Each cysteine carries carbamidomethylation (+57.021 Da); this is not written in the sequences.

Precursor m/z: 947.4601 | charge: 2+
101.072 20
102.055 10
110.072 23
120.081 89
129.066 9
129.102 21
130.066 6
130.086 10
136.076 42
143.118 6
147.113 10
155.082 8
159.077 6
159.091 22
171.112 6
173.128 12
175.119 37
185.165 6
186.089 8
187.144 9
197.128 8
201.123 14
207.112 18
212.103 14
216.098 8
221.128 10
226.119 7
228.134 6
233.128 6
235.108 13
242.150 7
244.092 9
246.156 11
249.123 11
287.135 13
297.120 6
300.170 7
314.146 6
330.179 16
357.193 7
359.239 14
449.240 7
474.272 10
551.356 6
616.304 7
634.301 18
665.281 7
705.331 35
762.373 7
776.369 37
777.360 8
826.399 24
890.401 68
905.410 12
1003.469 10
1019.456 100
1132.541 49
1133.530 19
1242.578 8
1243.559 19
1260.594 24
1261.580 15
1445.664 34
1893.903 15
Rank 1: LSFTGQQINEAACDLAR (99%)
Error: +0.3 ppm; Explained intensity: 65%; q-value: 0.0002; Protein match: Betaine--homocysteine S-methyltransferase 1 (bhmt, Q32LQ4); Position in protein: 87-103; Precursor neutral mass: 1892.906 Da
Peak identities:
* 1019.456 = y(9)
* 120.081 = immonium F
* 1132.541 = y(10)
* 776.369 = y(7)
* 175.119 = y(1)
* 705.331 = y(6)
* 1445.664 = y(13)
* 1260.594 = y(11)
* 101.072 = immonium Q
* 1243.559 = y(11)-17
* 634.301 = y(5)
* 207.112 = int. SF-28
* 330.179 = b(3)-18
* 1893.903 = precursor
* 201.123 = b(2)
* 359.239 = y(3)
* 287.135 = int. TGQ
* 235.108 = int. SF
* 905.410 = y(8)
* 173.128 = a(2)
* 249.123 = int. FT
* 246.156 = y(2)
* 221.128 = int. FT-28
* 102.055 = immonium E
* 474.272 = y(4)
* 244.092 = int. NE
* 186.089 = int. GQ
* 1242.578 = y(11)-18
* 216.098 = int. NE-28
* 762.373 = b(7)
* 242.150 = int. QI
* 616.304 = b(6)-18
* 449.240 = b(4)
* 228.134 = int. IN
* 159.077 = int. TG
* 314.146 = int. GQQ

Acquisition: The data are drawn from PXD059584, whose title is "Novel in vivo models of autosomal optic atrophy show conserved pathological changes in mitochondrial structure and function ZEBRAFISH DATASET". The sample was prepared from Danio rerio. 25 larval heads lysed in LYSE buffer with beads and sonication; iST kit (PreOmics) digestion; C18 nano-LC (Ultimate 3000 RSLCnano) on Q Exactive, HCD; MaxQuant label-free quantification. Sample conditions: material: larval heads. The proteins underwent trypsin digestion. Note that the instrument was Q Exactive. These are deconvoluted peaks, so an ion of higher charge, the precursor included, can appear at its 1+ m/z.